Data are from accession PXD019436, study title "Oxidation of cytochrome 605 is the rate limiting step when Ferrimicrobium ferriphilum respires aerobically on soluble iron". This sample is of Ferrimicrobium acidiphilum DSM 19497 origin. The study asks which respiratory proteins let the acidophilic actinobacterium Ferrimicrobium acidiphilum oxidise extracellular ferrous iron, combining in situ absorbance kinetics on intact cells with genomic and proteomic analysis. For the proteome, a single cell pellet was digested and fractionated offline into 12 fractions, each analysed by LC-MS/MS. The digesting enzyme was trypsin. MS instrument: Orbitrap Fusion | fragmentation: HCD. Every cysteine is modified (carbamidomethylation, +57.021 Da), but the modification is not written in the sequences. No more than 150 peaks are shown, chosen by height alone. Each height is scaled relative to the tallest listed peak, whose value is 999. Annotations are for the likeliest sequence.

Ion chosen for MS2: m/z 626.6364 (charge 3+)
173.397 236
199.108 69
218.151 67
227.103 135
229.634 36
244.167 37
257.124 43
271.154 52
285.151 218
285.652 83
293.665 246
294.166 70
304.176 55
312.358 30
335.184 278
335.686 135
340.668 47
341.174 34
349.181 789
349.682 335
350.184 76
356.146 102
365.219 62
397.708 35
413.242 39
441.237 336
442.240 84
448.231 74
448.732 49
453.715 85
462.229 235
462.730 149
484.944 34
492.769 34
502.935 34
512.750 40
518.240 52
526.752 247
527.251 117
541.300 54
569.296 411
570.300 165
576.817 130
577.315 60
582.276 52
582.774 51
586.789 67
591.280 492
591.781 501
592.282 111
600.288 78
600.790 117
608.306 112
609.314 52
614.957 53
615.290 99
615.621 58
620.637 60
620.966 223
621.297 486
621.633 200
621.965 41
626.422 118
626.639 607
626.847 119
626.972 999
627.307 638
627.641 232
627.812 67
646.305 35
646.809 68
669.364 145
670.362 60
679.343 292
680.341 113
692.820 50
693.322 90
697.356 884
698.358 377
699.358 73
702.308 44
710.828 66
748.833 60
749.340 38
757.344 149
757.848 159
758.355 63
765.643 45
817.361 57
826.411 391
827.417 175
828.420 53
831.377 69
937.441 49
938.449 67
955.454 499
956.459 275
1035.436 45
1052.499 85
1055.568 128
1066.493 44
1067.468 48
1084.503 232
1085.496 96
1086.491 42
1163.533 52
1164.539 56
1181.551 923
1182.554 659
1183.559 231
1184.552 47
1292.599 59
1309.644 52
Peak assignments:
m/z 218.151: y2 +AK
m/z 365.219: y3 +F
m/z 608.306: y5 +NE
m/z 679.343: y6 +A
m/z 826.411: y7 +F
m/z 955.454: y8 +E
m/z 1084.503: y9 +E
m/z 1181.551: y10 +P
m/z 591.280: y10++
m/z 304.176: b2 +RF
m/z 441.237: b3 +H
m/z 569.296: b4 +Q
m/z 285.151: b4++
m/z 697.356: b5 +Q
m/z 349.181: b5++
m/z 397.708: b6++ +P
m/z 462.229: b7++ +E
m/z 1052.499: b8 +E
m/z 526.752: b8++
m/z 600.288: b9++ +F
m/z 692.820: b11++ +AN
m/z 757.344: b12++ +E
m/z 937.441: y8-H2O
m/z 1066.493: y9-H2O
m/z 1067.468: y9-NH3
m/z 1163.533: y10-H2O
m/z 582.276: y10-H2O++
m/z 646.305: y11-H2O++
m/z 710.828: y12-NH3++
m/z 340.668: b5-NH3++
m/z 453.715: b7-NH3++
m/z 518.240: b8-NH3++
m/z 748.833: b12-NH3++
m/z 413.242: a3
m/z 541.300: a4
m/z 669.364: a5
m/z 620.637: precursor-H2O+++
m/z 620.966: precursor-NH3+++
m/z 626.639: precursor+++
m/z 199.108: int PE-CO
m/z 227.103: int PE
m/z 257.124: int QQ
m/z 356.146: int PEE
m/z 285.652: b4++ iso1
m/z 349.682: b5++ iso1
m/z 350.184: b5++ iso2
m/z 442.240: b3 iso1
m/z 462.730: b7++ iso1
m/z 527.251: b8++ iso1
m/z 570.300: b4 iso1
m/z 582.774: y10-H2O++ iso1
m/z 591.781: y10++ iso1
m/z 592.282: y10++ iso2
m/z 609.314: y5 iso1
m/z 621.297: precursor-NH3+++ iso1
m/z 621.633: precursor-NH3+++ iso2
m/z 621.965: precursor-NH3+++ iso3
m/z 626.972: precursor+++ iso1
m/z 627.307: precursor+++ iso2
m/z 627.641: precursor+++ iso3
m/z 670.362: a5 iso1
m/z 680.341: y6 iso1
m/z 698.358: b5 iso1
m/z 699.358: b5 iso2
m/z 749.340: b12-NH3++ iso1
m/z 757.848: b12++ iso1
m/z 758.355: b12++ iso2
m/z 827.417: y7 iso1
m/z 828.420: y7 iso2
m/z 956.459: y8 iso1
m/z 1164.539: y10-H2O iso1
m/z 1182.554: y10 iso1
m/z 1183.559: y10 iso2
Match: RFHQQPEEFANEFAK
Probability correct: 0.99
Chemical formula: C85H120N24O25
Calculated monoisotopic mass: 1876.8856 Da
Precursor error: +0.9 ppm
Intensity explained: 83%
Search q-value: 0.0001
Taxon: Ferrimicrobium acidiphilum
Observed mass: 1876.887 Da
Order taken from the database: R1-F2, A14-K15